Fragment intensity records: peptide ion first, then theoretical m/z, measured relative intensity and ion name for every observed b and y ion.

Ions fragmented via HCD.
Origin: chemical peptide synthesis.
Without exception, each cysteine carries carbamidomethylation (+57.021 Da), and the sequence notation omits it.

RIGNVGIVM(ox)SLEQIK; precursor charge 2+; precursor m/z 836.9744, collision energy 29
147.113 94 y1
260.197 100 y2
388.255 44 y3
517.298 22 y4
522.287 41 b10++
643.350 47 b12++
707.380 14 b13++
710.431 59 b7
809.499 90 b8
864.450 14 y7
956.535 39 b9
963.518 16 y8
1043.567 39 b10
1156.651 21 b11
1285.693 78 b12
1413.752 54 b13

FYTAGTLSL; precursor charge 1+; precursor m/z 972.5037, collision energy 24
219.134 4 y2
311.139 6 b2
332.218 5 y3
412.187 10 b3
433.266 6 y4
483.224 8 b4
490.287 22 y5
540.245 14 b5
561.324 37 y6
641.293 53 b6
662.372 48 y7
754.377 100 b7
825.435 2 y8
841.409 48 b8

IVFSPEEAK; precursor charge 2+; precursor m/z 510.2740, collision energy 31
147.113 7 y1
213.160 31 b2
218.150 5 y2
287.148 3 y5++
347.193 6 y3
360.228 1 b3
476.235 1 y4
573.288 45 y5
660.320 26 y6
807.388 100 y7
906.457 16 y8

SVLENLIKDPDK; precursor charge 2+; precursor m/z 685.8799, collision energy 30
147.113 18 y1
187.108 43 b2
262.140 9 y2
300.192 17 b3
359.193 100 y3
429.234 6 b4
471.766 6 y8++
474.219 19 y4
536.288 11 y9++
543.277 5 b5
592.830 37 y10++
602.314 19 y5
642.364 7 y11++
656.361 14 b6
715.398 26 y6
769.445 2 b7
828.483 16 y7
942.525 32 y8
1012.567 44 b9
1071.568 29 y9
1184.652 25 y10
1224.647 4 b11

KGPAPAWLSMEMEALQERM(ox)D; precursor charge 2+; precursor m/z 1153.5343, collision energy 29
354.214 100 b4
437.181 24 y3
451.266 7 b5
522.303 29 b6
566.224 12 y4
694.282 17 y5
708.383 38 b7
750.355 9 b14++
807.367 16 y6
821.467 39 b8
878.404 36 y7
908.499 10 b9
976.931 35 y16++
1007.446 17 y8
1013.498 14 b18++
1039.539 18 b10
1060.976 39 y18++
1087.016 12 b19++
1089.487 53 y19++
1138.487 14 y9
1168.582 15 b11
1267.529 13 y10
1485.602 14 y12

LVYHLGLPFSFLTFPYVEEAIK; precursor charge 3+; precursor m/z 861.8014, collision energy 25
147.113 8 y1
213.160 3 b2
260.197 4 y2
331.234 3 y3
342.197 4 b6++
474.755 31 y8++
548.290 16 y9++
564.316 7 b10++
626.366 3 b5
637.850 11 b11++
688.388 4 y6
694.392 14 b12++
744.916 16 b13++
796.472 21 b7
818.450 4 b14++
851.451 5 y7
948.504 100 y8
948.508 100 b16++
1095.572 28 y9
1127.625 10 b10
1196.620 36 y10
1274.693 10 b11
1309.704 5 y11
1635.893 3 b14

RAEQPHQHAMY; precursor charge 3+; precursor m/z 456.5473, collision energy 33
182.081 20 y1
228.146 1 b2
313.122 7 y2
357.188 9 b3
360.183 11 b6++
424.212 42 b7++
485.247 19 b4
492.742 100 b8++
521.218 1 y4
528.260 44 b9++
582.299 2 b5
593.780 2 b10++
719.358 20 b6
847.417 36 b7
883.388 1 y7

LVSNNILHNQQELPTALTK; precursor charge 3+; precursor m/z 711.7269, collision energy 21
147.113 1 y1
213.160 28 b2
248.160 2 y2
300.192 2 b3
315.695 1 y6++
361.245 1 y3
372.237 1 y7++
414.235 1 b4
432.282 1 y4
500.787 1 y9++
503.277 1 b9++
528.278 1 b5
533.329 1 y5
567.307 3 b10++
621.838 1 y11++
630.382 18 y6
690.367 4 y12++
695.857 10 b12++
743.466 6 y7
746.910 8 y13++
752.399 6 b13++
754.446 1 b7
803.452 3 y14++
860.473 4 y15++
872.509 7 y8
886.968 1 b16++
891.505 1 b8
917.495 6 y16++
943.510 1 b17++
961.010 100 y17++
1000.567 3 y9
1005.548 1 b9
1010.545 5 y18++
1133.606 1 b10
1242.669 1 y11
1503.791 1 b13

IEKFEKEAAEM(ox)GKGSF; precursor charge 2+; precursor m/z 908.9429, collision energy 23
243.134 4 b2
371.229 9 b3
438.235 6 y4
495.256 16 y5
518.297 10 b4
642.292 22 y6
647.340 20 b5
661.818 4 b11++
723.832 4 y13++
754.377 100 b13++
771.334 13 y7
775.435 15 b6
782.887 33 b14++
787.880 81 y14++
826.403 72 b15++
842.371 21 y8
852.401 13 y15++
904.477 17 b7
913.408 21 y9
975.515 22 b8
1042.451 16 y10
1046.552 16 b9
1170.546 13 y11
1175.594 17 b10
1379.651 4 b12

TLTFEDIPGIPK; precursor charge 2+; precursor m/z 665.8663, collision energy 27
147.113 3 y1
215.139 69 b2
244.166 85 y2
316.187 26 b3
357.250 2 y3
414.271 3 y4
463.255 3 b4
508.277 7 y9++
511.324 76 y5
558.800 16 y10++
592.298 5 b5
615.342 1 y11++
624.408 18 y6
707.325 8 b6
739.435 38 y7
820.409 7 b7
868.477 73 y8
974.483 6 b9
1015.546 58 y9
1087.567 7 b10
1116.594 100 y10

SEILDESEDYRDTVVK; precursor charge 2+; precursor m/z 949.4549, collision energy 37
147.113 20 y1
217.082 100 b2
246.181 18 y2
330.166 34 b3
446.297 5 y4
498.261 5 y8++
558.277 3 b5
717.425 4 y6
841.418 3 y14++
880.489 34 y7
995.516 8 y8
1124.558 4 y9
1211.590 19 y10
1340.633 14 y11
1452.613 3 b12
1455.660 23 y12
1553.660 4 b13
1568.744 15 y13
1652.729 3 b14
1681.828 5 y14

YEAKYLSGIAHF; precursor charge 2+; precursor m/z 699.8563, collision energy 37
166.086 92 y1
293.113 60 b2
303.145 100 y2
364.150 13 b3
374.182 39 y3
631.320 33 y6
655.309 16 b5
744.404 25 y7
907.467 22 y8